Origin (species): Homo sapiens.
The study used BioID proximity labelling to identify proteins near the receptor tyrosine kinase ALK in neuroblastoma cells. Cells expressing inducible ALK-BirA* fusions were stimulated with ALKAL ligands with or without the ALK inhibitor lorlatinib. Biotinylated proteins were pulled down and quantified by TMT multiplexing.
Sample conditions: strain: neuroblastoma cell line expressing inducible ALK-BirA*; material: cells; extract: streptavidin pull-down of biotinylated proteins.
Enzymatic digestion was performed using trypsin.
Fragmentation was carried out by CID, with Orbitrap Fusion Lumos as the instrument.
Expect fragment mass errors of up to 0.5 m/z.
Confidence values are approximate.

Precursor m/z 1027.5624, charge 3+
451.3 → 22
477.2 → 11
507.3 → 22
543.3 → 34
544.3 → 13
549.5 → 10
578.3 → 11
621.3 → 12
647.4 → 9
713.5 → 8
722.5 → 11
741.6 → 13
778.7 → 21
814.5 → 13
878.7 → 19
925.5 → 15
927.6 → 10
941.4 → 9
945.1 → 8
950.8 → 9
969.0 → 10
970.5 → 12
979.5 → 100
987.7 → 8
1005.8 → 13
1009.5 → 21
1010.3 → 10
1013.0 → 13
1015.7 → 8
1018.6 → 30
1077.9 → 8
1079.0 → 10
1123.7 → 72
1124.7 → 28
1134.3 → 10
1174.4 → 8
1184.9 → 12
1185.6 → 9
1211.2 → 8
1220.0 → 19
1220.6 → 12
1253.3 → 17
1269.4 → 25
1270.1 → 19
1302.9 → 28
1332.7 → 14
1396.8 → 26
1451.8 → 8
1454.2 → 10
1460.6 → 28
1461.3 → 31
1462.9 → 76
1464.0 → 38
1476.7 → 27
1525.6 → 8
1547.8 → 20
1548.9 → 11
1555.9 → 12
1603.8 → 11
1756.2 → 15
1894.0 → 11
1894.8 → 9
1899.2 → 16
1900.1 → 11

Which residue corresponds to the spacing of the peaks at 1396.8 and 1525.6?
The match is glutamate (E): gap 128.8, residue mass 129.0.

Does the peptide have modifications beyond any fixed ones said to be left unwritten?
Yes, modified as follows: a TMTpro tag on the N-terminus, methylthio (MMTS) blocking on C6 and a TMTpro tag on K13.

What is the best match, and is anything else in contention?
[+304.2071]-GDVASC[+45.9877]NTQVAEK[+304.2071]PVLTAVPGITR - 0.99

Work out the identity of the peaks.
477.2 b2+
543.3 y5+
544.3 y5+ isotope
647.4 b4+
713.5 y7+
778.7 y12++
814.5 y8+
878.7 y14++
927.6 y9+
970.5 b13-H2O++
979.5 b13++ or b7-H2O+
1077.9 b15++
1123.7 y11+
1124.7 y11+ isotope
1134.3 b16++
1174.4 y19++
1184.9 b17++
1211.2 b18-H2O++
1220.6 b18++
1253.3 y21++
1270.1 b19++
1302.9 y22++
1396.8 b11+
1454.2 b23++
1525.6 b12+
1555.9 y12+
1756.2 y14+

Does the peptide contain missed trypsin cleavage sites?
Zero.